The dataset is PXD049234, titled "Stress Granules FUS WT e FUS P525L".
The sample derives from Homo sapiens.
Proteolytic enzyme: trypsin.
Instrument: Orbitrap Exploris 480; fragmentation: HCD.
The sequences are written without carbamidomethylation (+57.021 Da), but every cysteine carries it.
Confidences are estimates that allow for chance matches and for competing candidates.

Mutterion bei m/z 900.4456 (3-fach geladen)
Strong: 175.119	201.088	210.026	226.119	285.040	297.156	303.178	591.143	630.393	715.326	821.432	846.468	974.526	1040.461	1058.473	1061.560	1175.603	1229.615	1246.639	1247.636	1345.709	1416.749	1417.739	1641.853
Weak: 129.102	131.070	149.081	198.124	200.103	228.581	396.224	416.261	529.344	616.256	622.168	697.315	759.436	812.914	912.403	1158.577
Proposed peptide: AEAGADTVGSAQPQAVANSQSETLLGAR
Conf.: near certain
Chemical formula: C110H183N35O44
Theoretical neutral mass: 2698.3158 Da
Precursor mass error: -0.3 ppm
Bonds covered: 17 of 27
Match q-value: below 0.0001
Protein match: Armadillo repeat-containing X-linked protein 4 (ARMCX4, Q5H9R4)
Order not fixed by the main ion series: A1-E2, A3-T7, G9-Q12, P13-Q14, G26-A27
Peak labels:
175.119,y1
198.124,int QP-CO
200.103,int AQ
201.088,b2
226.119,int QP
297.156,int AQP
303.178,y3
396.224,int PQAV
416.261,y4
529.344,y5
616.256,b7
630.393,y6
697.315,b8-H2O
715.326,b8
759.436,y7
812.914,y16-NH3(2+)
821.432,y16(2+)
846.468,y8
912.403,b11-H2O
974.526,y9
1040.461,b12-H2O
1058.473,b12
1061.560,y10
1158.577,y11-NH3
1175.603,y11
1229.615,y12-NH3
1246.639,y12
1247.636,y12 isotope
1345.709,y13
1416.749,y14
1641.853,y16